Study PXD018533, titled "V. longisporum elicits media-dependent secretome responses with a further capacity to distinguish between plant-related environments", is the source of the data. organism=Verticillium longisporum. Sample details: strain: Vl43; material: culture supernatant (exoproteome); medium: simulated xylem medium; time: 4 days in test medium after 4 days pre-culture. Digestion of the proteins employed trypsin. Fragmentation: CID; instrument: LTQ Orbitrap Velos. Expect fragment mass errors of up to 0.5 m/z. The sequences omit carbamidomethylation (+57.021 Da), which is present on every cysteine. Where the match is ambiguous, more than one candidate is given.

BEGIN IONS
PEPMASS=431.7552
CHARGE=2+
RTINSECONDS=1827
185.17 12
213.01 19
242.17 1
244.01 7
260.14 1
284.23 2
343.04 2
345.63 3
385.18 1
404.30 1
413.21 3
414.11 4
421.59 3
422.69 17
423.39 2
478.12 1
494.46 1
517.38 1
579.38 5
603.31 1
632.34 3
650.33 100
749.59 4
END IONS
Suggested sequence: IVATW(+31.99)IK
Confidence in the match: tentative
Other contenders: IVATW(+31.99)LK, tentative
I/L variants: identical fragment masses.
Fragment ions, taking the likeliest candidate:
* 650.33 = y5
* 213.01 = b2
* 422.69 = parent-H2O 2+
* 185.17 = a2
* 579.38 = y4
* 749.59 = y6
* 632.34 = y5-H2O
* 260.14 = y2
* 603.31 = b5
* 385.18 = b4